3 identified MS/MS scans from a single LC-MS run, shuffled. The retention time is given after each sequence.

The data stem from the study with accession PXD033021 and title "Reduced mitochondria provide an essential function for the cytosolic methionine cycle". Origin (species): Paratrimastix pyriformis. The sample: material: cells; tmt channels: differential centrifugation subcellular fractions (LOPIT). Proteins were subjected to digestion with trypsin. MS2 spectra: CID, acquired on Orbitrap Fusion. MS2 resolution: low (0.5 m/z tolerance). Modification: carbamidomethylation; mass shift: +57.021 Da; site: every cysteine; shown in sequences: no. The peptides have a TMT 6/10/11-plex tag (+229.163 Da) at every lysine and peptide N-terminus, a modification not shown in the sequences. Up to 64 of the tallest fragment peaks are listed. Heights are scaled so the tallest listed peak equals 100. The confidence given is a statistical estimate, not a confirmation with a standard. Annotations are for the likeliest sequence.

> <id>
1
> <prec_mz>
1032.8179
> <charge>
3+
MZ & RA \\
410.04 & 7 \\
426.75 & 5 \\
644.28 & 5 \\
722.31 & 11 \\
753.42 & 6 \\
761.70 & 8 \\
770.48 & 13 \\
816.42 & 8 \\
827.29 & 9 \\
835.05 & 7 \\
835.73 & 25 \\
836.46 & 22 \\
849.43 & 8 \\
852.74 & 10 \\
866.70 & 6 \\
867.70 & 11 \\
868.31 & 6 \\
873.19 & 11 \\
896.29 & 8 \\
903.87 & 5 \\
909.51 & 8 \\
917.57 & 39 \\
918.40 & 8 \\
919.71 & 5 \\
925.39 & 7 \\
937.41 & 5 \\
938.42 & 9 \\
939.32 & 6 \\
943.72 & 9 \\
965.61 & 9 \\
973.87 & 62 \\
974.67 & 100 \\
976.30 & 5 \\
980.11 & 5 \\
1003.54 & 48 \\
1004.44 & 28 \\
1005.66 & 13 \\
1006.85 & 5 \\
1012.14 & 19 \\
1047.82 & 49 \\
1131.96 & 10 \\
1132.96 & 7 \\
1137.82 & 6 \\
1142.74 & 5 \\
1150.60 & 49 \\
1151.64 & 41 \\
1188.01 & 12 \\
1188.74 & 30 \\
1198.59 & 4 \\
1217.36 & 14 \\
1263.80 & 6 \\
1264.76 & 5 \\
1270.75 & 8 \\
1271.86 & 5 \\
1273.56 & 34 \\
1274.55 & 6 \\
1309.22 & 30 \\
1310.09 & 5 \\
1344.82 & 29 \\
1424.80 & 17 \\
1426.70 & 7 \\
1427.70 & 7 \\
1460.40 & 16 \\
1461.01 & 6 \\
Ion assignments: 410.04 y3, 426.75 b6^2+, 722.31 y7, 753.42 b5, 770.48 b12^2+, 909.51 b7, 917.57 b14^2+, 973.87 b15^2+, 1003.54 y10, 1004.44 y10 M+1, 1047.82 b16^2+, 1131.96 b18^2+, 1150.60 y11, 1188.01 b19^2+, 1263.80 y12, 1264.76 y12 M+1, 1273.56 b21^2+, 1426.70 y13, 1427.70 y13 M+1
Putative IDs:
  DGHTLVGNQCNNMYIFPALGLAACAC: 0.99
RT (min): 154.6

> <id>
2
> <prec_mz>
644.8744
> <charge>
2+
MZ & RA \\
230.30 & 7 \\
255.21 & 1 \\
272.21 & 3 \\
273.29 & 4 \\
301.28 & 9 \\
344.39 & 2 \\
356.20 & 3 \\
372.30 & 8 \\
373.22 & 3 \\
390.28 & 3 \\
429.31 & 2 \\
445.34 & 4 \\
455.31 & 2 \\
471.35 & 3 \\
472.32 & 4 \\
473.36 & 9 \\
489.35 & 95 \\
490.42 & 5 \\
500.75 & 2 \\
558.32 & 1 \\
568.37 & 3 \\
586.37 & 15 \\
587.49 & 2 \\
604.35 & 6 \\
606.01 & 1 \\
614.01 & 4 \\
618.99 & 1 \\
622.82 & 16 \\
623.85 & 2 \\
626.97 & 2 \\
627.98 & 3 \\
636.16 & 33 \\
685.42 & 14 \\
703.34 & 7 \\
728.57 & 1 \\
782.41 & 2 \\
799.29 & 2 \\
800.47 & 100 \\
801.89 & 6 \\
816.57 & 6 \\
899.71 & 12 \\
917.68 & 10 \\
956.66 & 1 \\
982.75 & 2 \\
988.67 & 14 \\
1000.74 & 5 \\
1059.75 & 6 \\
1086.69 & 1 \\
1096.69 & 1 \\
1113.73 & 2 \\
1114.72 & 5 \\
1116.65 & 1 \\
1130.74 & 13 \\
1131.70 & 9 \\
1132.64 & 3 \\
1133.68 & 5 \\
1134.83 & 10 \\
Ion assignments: 272.21 y2-NH3, 273.29 a1, 301.28 b1, 344.39 a2, 390.28 y3, 445.34 a3, 455.31 b3-H2O, 471.35 y4-H2O, 472.32 y4-NH3, 473.36 b3, 489.35 y4, 490.42 y4 M+1, 568.37 b4-H2O, 586.37 b4, 604.35 y5, 636.16 precursor-H2O^2+, 685.42 b5, 703.34 y6, 800.47 b6, 816.57 y7, 899.71 b7, 917.68 y8, 988.67 y9, 1000.74 b8, 1096.69 b9-H2O, 1114.72 b9
Putative IDs:
  AATLVDVTNR: 0.99
RT (min): 77.2

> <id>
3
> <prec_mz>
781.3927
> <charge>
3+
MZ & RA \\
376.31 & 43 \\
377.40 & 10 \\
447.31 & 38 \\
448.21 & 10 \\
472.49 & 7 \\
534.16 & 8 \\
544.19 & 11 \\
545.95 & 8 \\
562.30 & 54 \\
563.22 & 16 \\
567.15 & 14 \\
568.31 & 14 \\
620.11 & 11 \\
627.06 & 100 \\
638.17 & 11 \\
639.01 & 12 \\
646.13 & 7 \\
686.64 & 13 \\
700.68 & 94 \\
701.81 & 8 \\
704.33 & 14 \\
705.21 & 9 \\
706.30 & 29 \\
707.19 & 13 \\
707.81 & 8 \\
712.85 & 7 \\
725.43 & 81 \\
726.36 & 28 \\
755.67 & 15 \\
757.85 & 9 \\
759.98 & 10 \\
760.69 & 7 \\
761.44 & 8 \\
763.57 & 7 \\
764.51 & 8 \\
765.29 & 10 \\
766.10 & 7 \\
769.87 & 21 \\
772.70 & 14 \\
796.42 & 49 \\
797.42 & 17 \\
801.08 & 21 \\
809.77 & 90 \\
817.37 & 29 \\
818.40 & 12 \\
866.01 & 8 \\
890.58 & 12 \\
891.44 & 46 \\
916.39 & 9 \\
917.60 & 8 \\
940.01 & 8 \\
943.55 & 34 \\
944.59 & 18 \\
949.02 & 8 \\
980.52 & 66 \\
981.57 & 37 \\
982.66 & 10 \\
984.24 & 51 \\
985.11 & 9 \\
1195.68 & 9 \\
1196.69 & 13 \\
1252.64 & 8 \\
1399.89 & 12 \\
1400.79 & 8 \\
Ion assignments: 376.31 y1, 377.40 y1 M+1, 447.31 y2, 448.21 y2 M+1, 472.49 y6^2+, 545.95 y7^2+, 562.30 y3, 563.22 y3 M+1, 627.06 b9^2+, 700.68 b10^2+, 704.33 b4, 725.43 y4, 726.36 y4 M+1, 763.57 y11^2+, 796.42 y5, 797.42 y5 M+1, 809.77 b12^2+, 817.37 b5, 818.40 b5 M+1, 943.55 y6, 944.59 y6 M+1, 980.52 b6, 981.57 b6 M+1, 984.24 b15^2+, 1195.68 b8, 1252.64 b9
Putative IDs:
  DETELYSQGFFAYDAK: 0.99
RT (min): 128.0